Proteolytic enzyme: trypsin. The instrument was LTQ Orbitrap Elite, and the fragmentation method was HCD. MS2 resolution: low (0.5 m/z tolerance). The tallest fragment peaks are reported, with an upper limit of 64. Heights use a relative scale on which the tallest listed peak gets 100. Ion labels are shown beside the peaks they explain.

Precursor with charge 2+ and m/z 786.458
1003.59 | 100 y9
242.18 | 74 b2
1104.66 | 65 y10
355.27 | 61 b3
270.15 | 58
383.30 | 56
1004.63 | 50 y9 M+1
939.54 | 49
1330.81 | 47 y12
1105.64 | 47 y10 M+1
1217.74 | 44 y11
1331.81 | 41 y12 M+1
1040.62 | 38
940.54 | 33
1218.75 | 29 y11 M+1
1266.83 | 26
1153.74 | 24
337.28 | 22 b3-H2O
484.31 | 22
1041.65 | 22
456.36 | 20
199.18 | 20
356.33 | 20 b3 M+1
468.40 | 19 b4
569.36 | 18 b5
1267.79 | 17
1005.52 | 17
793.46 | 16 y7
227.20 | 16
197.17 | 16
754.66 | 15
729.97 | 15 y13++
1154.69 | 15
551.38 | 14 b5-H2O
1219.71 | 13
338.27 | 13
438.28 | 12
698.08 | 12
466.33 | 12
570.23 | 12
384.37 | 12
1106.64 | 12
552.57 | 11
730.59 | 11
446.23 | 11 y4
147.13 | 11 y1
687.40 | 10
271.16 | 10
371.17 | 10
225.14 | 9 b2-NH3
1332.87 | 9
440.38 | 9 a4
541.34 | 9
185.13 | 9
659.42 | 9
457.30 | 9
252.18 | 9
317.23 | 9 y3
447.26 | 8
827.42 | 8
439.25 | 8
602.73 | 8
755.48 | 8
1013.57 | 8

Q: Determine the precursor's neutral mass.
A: Result 1570.901 Da; calc: (m/z − 1.00728) × 2.

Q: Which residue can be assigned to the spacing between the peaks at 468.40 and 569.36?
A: Taking the difference yields 100.96, in agreement with threonine (T), residue mass 101.05.

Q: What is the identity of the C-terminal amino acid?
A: Lysine, K.

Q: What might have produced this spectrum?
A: IKLITPIAM(ox)EEGLK
P(correct): 99%

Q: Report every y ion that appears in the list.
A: y1, y3, y4, y7, y9, y10, y11, y12 and y13.

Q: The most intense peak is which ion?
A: The peak at m/z 1003.59 comes from y9, that is, the last 9 residues (PIAMEEGLK), charge 1+.

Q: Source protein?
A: Elongation factor Tu (tuf, B8I5N8, Ruminiclostridium cellulolyticum), residues 367 to 380.